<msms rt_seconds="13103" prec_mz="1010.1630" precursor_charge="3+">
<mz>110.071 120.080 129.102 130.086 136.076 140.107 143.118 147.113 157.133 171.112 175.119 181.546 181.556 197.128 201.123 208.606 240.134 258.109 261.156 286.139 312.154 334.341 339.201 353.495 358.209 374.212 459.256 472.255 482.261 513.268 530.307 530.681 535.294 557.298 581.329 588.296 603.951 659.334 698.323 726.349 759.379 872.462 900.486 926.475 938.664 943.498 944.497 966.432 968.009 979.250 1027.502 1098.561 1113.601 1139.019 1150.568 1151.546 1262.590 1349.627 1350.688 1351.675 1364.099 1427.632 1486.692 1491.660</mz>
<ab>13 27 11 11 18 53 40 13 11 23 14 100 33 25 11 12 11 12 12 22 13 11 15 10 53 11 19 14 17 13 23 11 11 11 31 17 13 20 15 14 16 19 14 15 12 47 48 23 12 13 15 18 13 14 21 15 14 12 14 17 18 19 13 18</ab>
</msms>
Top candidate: VADPVVTFC[+57.0215]ETVVETSSLKC[+57.0215]FAETPNK
How sure: probable, 90%
Modified residues: carbamidomethylation on C9 and carbamidomethylation on C20; Formula: C132H210N32O45S2; Calculated monoisotopic mass: 3027.4569 Da; Mass error: +3.4 ppm; Explained intensity: 28%; Protein's organism: Homo sapiens; Neutral mass: 3027.467 Da; Order taken from the database: V1-A2, P4-V5, T7-K19, C20-F21
Peak assignments: 147.113 -> y1, 261.156 -> y2, 358.209 -> y3, 459.256 -> y4, 588.296 -> y5, 659.334 -> y6, 966.432 -> y8, 171.112 -> b2, 286.139 -> b3, 482.261 -> b5, 581.329 -> b6, 129.102 -> y1-H2O, 130.086 -> y1-NH3, 143.118 -> a2, 312.154 -> int(DPV), 120.080 -> Imm-F

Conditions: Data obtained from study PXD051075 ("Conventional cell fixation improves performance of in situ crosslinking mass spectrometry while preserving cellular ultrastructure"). Species listed for the study: Escherichia coli and Homo sapiens. Experimental condition: strain: A549; material: cells; treatment: 4% formaldehyde fixation; dose: 1 mM labeling reagent; time: 30 min labeling; medium: Ham's F-12K with 10% FBS. The peptides result from digestion with trypsin. Instrument = Orbitrap Eclipse; fragmentation = HCD.